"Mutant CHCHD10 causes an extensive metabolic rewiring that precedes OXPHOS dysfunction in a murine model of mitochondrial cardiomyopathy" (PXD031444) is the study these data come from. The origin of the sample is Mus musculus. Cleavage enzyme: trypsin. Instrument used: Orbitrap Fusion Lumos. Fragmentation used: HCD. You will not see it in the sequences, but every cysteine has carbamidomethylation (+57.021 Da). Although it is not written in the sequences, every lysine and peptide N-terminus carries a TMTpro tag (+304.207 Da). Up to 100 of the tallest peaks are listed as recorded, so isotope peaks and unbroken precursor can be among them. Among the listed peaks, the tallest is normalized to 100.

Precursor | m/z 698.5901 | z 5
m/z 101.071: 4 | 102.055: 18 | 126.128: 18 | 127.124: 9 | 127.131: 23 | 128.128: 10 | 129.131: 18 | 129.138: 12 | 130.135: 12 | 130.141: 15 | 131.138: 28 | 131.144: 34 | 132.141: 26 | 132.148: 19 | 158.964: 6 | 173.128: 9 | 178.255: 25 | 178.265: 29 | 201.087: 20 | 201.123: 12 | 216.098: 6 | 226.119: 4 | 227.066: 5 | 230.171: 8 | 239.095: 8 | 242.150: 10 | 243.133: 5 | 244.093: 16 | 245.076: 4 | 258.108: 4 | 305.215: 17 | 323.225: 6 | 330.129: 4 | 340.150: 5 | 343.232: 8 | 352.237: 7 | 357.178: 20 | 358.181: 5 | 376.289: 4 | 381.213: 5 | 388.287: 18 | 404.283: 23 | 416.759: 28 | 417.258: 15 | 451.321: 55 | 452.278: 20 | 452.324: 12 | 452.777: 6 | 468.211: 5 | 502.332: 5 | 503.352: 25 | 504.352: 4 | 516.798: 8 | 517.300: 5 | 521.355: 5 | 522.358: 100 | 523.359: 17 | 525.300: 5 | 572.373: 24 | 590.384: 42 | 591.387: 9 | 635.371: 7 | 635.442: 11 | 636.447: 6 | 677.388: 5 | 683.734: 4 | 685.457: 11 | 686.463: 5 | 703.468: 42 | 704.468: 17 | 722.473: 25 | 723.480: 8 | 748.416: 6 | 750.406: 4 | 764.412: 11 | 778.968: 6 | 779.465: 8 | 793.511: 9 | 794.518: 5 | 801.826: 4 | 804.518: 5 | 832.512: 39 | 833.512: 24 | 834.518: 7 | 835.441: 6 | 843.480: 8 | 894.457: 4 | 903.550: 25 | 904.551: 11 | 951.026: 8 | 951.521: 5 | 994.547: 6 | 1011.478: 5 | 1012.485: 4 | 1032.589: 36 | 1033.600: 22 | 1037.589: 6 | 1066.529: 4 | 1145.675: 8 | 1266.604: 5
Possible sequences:
* VVSLEAELQDISSQESKDEASLAK | confident
Modified residues: only the fixed ones | Precursor mass error: +1.8 ppm | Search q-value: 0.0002 | Source protein: Unconventional myosin-XVIIIa (Myo18a, Q9JMH9) | Organism: Mus musculus | Precursor neutral mass: 3487.914 Da
Interpreted peaks:
101.071 → imm. Q
102.055 → imm. E
126.128 → reporter ion
127.124 → reporter ion
127.131 → reporter ion
128.128 → reporter ion
129.131 → reporter ion
129.138 → reporter ion
130.135 → reporter ion
130.141 → reporter ion
131.138 → reporter ion
131.144 → reporter ion
132.141 → reporter ion
132.148 → reporter ion
173.128 → int(SL-CO)
201.087 → int(EA)
201.123 → int(SL)
216.098 → int(SQ)
227.066 → int(DE-H2O)
242.150 → int(LQ)
243.133 → int(LE)
244.093 → int(QD)
245.076 → int(DE)
258.108 → int(QE)
305.215 → tag ion
330.129 → int(EAE)
357.178 → int(LQD)
358.181 → int(LQD) isotope
376.289 → a1
404.283 → b1
451.321 → y1
452.324 → y1 isotope
503.352 → b2
504.352 → b2 isotope
522.358 → y2
523.359 → y2 isotope
572.373 → b3-H2O
590.384 → b3
591.387 → b3 isotope
635.371 → int(SKD)
635.442 → y3
636.447 → y3 isotope
685.457 → b4-H2O
686.463 → b4-H2O isotope
703.468 → b4
704.468 → y4-H2O
722.473 → y4
723.480 → y4 isotope
748.416 → int(KDEA)
764.412 → int(ESKD)
778.968 → y9^2
779.465 → y9^2 isotope
793.511 → y5
794.518 → y5 isotope
804.518 → a5
832.512 → b5
833.512 → b5 isotope
834.518 → b5 2nd isotope
843.480 → y10^2
903.550 → b6
904.551 → b6 isotope
951.026 → y12^2
951.521 → y12^2 isotope
994.547 → y13^2
1032.589 → b7
1033.600 → b7 isotope
1037.589 → y7
1145.675 → b8